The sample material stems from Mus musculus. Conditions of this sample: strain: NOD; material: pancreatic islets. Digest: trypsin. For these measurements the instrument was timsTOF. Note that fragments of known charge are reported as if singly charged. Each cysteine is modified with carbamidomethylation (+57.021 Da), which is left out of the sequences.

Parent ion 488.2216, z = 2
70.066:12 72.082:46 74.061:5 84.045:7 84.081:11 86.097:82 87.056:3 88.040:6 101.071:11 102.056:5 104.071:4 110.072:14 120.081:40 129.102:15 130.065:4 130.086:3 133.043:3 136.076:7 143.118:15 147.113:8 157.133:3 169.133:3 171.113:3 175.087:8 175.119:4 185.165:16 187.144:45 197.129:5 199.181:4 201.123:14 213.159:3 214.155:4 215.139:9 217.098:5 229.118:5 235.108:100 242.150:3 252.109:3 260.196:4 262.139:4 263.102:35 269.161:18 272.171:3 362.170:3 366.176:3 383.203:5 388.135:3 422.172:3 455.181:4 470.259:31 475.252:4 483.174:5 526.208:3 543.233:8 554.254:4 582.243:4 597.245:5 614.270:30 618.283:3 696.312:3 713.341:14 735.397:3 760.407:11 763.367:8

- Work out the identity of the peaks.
  269.161 [y(2) +HL]; 383.203 [y(3) +N]; 543.233 [y(4) +C]; 614.270 [y(5) +A]; 713.341 [y(6) +V]; 263.102 [b(2) +DF]; 362.170 [b(3) +V]; 366.176 [y(3)-NH3]; 526.208 [y(4)-NH3]; 597.245 [y(5)-NH3]; 696.312 [y(6)-NH3]; 88.040 [a(1)]; 235.108 [a(2)]; 143.118 [internal VA-CO]; 171.113 [internal VA]; 252.109 [internal NH]; 483.174 [internal ACNH]; 72.082 [immonium V]; 86.097 [immonium L/I]; 87.056 [immonium N]; 110.072 [immonium H]; 120.081 [immonium F]; 133.043 [immonium C(cam)]

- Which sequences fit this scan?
  DFVACNHL - 99%